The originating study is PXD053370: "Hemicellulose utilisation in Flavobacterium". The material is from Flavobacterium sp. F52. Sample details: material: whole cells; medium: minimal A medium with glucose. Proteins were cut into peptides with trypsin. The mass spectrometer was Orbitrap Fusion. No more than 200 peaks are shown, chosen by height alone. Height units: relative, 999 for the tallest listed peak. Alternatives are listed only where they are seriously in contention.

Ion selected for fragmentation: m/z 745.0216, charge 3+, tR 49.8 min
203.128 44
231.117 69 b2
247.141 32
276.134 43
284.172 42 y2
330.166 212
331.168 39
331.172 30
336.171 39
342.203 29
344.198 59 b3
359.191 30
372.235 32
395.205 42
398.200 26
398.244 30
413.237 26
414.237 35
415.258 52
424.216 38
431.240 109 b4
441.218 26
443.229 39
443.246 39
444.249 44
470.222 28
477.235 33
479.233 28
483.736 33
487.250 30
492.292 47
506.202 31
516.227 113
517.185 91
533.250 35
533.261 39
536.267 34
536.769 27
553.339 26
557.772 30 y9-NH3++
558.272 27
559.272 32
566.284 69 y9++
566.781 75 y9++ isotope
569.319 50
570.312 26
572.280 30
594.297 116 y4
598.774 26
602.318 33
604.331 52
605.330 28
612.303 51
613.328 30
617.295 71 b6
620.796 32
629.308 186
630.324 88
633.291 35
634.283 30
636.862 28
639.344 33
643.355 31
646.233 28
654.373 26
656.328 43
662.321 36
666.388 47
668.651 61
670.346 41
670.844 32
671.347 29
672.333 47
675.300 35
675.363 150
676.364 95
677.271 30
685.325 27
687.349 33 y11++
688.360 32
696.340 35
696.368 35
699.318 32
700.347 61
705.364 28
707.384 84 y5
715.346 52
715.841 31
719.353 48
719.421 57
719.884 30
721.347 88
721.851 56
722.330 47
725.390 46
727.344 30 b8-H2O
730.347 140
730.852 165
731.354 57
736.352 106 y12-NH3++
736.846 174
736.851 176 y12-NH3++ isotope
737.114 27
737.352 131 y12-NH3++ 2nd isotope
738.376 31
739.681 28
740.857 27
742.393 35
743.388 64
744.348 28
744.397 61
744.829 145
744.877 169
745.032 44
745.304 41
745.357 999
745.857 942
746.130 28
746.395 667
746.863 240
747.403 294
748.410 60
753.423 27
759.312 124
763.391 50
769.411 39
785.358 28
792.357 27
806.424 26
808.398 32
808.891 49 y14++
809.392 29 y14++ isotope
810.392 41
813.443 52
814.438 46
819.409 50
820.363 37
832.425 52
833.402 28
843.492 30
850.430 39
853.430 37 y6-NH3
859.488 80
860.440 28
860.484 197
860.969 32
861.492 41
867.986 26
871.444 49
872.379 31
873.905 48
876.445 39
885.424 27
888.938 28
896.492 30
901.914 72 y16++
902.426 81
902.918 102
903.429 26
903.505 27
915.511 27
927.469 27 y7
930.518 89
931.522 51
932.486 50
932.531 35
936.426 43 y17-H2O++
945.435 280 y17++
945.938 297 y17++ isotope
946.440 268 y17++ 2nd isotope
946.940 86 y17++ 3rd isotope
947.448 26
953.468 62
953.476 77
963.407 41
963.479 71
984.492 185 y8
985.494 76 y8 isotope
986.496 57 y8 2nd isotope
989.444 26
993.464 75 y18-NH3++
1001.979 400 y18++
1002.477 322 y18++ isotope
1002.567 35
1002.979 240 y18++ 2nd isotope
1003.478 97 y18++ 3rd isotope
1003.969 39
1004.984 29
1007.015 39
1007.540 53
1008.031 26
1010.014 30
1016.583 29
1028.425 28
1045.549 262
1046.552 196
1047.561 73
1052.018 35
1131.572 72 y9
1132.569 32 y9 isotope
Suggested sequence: MVLSGEGADELFGGYLYFHK
Chance of being right: 0.99
Formula: C104H149N23O30S | Precursor error: -5.9 ppm | Backbone bonds with an ion: 11 of 19 | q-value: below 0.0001 | Neutral mass: 2232.043 Da | Stretches of unproven order: M1-V2, G5-E6, G7-D9, E10-L11, G14-Y15, Y17-F18, H19-K20
Looks chimeric with: SELIDAIAADAGITK [z=2] - b3 330.166, b4 443.246, b5 558.272, y6 604.331, y7 675.363, b7 742.393, y9 859.488, y10 930.518, y11 1045.549